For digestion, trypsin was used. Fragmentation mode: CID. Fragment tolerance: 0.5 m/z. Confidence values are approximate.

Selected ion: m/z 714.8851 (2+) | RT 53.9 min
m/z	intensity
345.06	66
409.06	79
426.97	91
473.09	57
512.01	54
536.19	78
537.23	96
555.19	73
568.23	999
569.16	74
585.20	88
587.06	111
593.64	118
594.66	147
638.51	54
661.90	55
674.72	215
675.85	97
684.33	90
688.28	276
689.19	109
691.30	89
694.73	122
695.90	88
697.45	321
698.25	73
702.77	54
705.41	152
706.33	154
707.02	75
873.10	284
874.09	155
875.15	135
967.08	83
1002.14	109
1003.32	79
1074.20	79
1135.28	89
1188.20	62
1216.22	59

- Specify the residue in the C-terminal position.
  R = arginine.

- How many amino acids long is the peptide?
  It has 12 residues.

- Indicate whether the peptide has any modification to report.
  None.

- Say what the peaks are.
  y_3 = 345.06, b_4-H2O = 409.06, b_4 = 426.97, y_4 = 473.09, y_9^2+ or b_5-H2O = 537.23, b_5 = 555.19, y_5 = 587.06, y_10^2+ = 593.64, y_6 = 688.28, y_6 isotope = 689.19, p-H2O^2+ = 705.41, y_8 = 1002.14, y_8 isotope = 1003.32

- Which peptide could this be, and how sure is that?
  - EILAQWTNQGIR (99%)

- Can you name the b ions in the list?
  b4 and b5.